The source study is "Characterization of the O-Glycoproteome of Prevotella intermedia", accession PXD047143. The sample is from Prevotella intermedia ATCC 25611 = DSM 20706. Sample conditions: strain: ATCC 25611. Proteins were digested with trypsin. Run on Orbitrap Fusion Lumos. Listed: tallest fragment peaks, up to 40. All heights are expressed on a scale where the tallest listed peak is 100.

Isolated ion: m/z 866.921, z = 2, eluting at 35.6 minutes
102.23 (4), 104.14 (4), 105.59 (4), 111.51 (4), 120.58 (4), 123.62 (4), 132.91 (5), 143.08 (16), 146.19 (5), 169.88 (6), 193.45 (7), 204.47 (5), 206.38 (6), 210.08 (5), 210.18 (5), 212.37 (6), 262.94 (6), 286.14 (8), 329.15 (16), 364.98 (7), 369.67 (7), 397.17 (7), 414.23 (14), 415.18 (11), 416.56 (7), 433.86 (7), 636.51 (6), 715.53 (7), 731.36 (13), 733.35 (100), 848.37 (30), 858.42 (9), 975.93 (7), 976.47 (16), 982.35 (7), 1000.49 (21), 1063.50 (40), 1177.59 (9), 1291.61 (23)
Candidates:
  AAEGIDLSKDPMAMQR | 99%
Elemental formula: C71H121N21O25S2 | Monoisotopic mass: 1731.8284 Da | Backbone bonds with an ion: 8 of 15 | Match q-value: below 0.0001 | Protein's organism: Prevotella intermedia | Measured neutral mass: 1731.827 Da | Order not fixed by the main ion series: D6-L7, P11-R16
Assigned peaks:
b2: 143.08
int GID: 286.14
b4: 329.15
int EGID: 415.18
y13^2+: 731.36
y6: 733.35
y7: 848.37
y8: 976.47
b10: 1000.49
y9: 1063.50
y11: 1291.61